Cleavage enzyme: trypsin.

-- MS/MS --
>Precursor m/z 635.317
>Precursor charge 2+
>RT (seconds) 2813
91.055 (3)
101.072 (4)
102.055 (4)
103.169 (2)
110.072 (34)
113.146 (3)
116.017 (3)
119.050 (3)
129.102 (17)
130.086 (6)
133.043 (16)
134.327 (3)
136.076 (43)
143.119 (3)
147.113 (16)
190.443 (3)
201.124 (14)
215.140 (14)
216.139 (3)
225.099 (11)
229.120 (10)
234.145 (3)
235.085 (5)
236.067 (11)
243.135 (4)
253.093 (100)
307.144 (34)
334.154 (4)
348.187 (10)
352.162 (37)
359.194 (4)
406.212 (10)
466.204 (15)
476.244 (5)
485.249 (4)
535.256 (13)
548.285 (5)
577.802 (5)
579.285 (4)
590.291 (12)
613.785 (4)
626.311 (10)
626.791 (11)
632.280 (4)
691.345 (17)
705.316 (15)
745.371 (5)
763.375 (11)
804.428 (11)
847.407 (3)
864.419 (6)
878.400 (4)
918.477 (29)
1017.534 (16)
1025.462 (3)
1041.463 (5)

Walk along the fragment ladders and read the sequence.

With a charge of 2+, the precursor at m/z 635.317 amounts to 1268.619 Da as a neutral molecule.

y fragments, read from the C-terminus, starting with one water and one proton (19.018):
y1 147.113: +128.095 = K
y2 307.144: +160.031 = C(+57.02)
y3 406.212: +99.068 = V
y4 535.256: +129.044 = E
y? 691.345: +156.089 = possibly R, or G + V (order not shown)
y? 804.428: +113.083 = L/I
y? 918.477: +114.049 = N
y? 1017.534: +99.057 = V
Remainder from the last y ion to MH+: 252.09 = possibly D + H (order not shown)

From a start of one proton (1.007), the b ions read from the N-terminal end:
b2 253.093: +252.086 = possibly D + H (order not shown)
b3 352.162: +99.069 = V
b4 466.204: +114.042 = N
b5 579.285: +113.081 = L/I
b? 864.419: +285.134 = possibly E + R, or V + W (order not shown)
Gap from the last b ion to MH+ - H2O: 387.20 = an unassigned stretch

Result: <252.086>VNL<156.089>EVC(+57.02)K, incomplete where a mass is shown. L stands for leucine or isoleucine, which have the same mass.

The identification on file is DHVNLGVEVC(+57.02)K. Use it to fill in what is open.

252.086 = DH (calculated 252.086)
156.089 = GV (calculated 156.090)
The whole peptide comes to 1268.618 Da, against 1268.619 measured.

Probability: 0.99
Assigned peaks: 147.113 is y1; 307.144 is y2; 406.212 is y3; 535.256 is y4; 691.345 is y6; 804.428 is y7; 918.477 is y8; 1017.534 is y9; 577.802 is y10(2+); 253.093 is b2; 352.162 is b3; 466.204 is b4; 579.285 is b5; 864.419 is b8; 129.102 is y1-18; 130.086 is y1-17; 235.085 is b2-18; 334.154 is b3-18; 225.099 is a2; 626.311 is prec-18(2+); 201.124 is internal VE-28; 229.120 is internal VE; 102.055 is immonium E; 110.072 is immonium H; 133.043 is immonium C(cam)